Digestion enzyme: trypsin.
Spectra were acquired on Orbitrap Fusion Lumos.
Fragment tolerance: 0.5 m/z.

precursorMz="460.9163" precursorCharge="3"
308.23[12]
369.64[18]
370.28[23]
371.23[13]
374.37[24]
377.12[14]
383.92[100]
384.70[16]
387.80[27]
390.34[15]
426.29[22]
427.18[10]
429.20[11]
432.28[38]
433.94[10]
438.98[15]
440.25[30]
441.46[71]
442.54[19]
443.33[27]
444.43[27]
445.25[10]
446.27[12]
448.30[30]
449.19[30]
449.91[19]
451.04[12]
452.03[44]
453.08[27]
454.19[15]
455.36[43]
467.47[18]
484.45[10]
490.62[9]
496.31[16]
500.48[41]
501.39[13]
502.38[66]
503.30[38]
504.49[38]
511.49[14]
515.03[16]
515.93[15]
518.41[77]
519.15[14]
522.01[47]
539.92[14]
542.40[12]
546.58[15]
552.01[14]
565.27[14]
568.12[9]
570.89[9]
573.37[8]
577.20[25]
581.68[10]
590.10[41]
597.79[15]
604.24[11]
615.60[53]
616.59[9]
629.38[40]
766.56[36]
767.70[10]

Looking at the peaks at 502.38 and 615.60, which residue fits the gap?
A gap of 113.22 fits leucine or isoleucine (L/I), residue mass 113.08.

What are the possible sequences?
RLTEEHIQAQR
Est. probability: 99%
Also possible: n/a

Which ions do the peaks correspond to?
y3 (374.37) | y6++ (377.12) | b6++ (383.92) | y7++ (441.46) | prec-H2O+++ (455.36) | y4-H2O (484.45) | b4 (500.48) | b4 isotope (501.39) | y4 (502.38) | b8++ (504.49) | b9++ (539.92) | y5 (615.60) | y5 isotope (616.59) | b5 (629.38) | b6 (766.56) | b6 isotope (767.70)

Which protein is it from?
AAA+ ATPase domain-containing protein (SELMODRAFT_168159, D8R5V9), residues 153 to 163 (not unique: other genes encoding it, 1).

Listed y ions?
y3, y4, y5, y6 and y7.

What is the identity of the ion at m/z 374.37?
m/z 374.37 is assigned as y3, that is, the last 3 residues (AQR), charge 1+.